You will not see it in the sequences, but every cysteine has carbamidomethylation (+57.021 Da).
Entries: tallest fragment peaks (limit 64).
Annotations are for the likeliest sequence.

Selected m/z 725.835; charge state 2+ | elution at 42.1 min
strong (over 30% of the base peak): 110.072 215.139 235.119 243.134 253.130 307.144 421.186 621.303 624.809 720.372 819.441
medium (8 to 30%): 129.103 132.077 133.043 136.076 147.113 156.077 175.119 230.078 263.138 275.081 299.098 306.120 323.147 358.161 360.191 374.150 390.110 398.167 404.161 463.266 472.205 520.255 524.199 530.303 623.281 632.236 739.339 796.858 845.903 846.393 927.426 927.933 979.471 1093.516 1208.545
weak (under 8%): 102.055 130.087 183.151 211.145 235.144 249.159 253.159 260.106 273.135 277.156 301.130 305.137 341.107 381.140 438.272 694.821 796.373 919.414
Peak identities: y1 147.113, y2 307.144, y3 421.186, y4 520.255, y5 621.303, y6 720.372, y7 819.441, y8 979.471, y9 1093.516, y10 1208.545, b2 243.134, b3 358.161, b4 472.205, b5 632.236, y1-H2O 129.103, y1-NH3 130.087, y3-NH3 404.161, a2 215.139, DN internal 230.078, CV internal 260.106, NC internal 275.081, NCV internal 374.150, DNC internal 390.110, Imm-E 102.055, Imm-C(cam) 133.043
Top hit: LEDNCVVTVNCK
ID confidence: high
Modifications: only the fixed ones
Molecular formula: C58H99N17O22S2
Explained intensity: 53%
Bond coverage: 10 of 11
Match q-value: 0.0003
Species: Drosophila melanogaster
Observed mass: 1449.655 Da
Order not shown by the fragments: L1-E2

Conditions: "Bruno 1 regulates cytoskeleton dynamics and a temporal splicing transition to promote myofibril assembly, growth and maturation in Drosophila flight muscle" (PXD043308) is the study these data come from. Sampled organism(s): Drosophila melanogaster. Sample details: material: flight muscle. Digest: trypsin. Instrument used: Q Exactive HF. Fragmentation used: HCD.